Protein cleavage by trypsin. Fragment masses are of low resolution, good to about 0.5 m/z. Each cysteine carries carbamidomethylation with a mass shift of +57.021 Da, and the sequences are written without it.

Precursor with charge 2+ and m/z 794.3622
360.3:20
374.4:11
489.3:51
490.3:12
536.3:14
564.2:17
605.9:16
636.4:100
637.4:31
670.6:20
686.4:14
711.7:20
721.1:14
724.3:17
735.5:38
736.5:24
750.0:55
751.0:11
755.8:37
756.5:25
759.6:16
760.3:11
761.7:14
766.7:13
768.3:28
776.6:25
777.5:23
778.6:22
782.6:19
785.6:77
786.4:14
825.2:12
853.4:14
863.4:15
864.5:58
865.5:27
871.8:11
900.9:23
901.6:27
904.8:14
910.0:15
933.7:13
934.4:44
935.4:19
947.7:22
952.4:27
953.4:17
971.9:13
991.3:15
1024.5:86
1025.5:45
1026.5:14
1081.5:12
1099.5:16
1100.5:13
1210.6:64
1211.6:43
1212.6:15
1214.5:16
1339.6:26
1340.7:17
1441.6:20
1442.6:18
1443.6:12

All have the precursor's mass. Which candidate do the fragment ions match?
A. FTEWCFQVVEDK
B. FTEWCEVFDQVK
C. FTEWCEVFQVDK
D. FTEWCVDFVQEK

Candidate B. Count of matched b and y ions: 12 for A, 18 for B, 16 for C and 10 for D.

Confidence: 0.99
Peak identities: 374.4 [y3] | 489.3 [y4] | 636.4 [y5] | 735.5 [y6] | 864.5 [y7] | 1024.5 [y8] | 1210.6 [y9] | 605.9 [y9++] | 1339.6 [y10] | 670.6 [y10++] | 721.1 [y11++] | 564.2 [b4] | 724.3 [b5] | 853.4 [b6] | 952.4 [b7] | 1099.5 [b8] | 1214.5 [b9] | 1441.6 [b11] | 360.3 [b3-H2O] | 934.4 [b7-H2O] | 1081.5 [b8-H2O] | 536.3 [a4] | 785.6 [parent-H2O++] | 490.3 [y4 13C] | 637.4 [y5 13C] | 865.5 [y7 13C] | 935.4 [b7-H2O 13C] | 953.4 [b7 13C] | 1025.5 [y8 13C] | 1100.5 [b8 13C] | 1211.6 [y9 13C] | 1340.7 [y10 13C] | 1442.6 [b11 13C]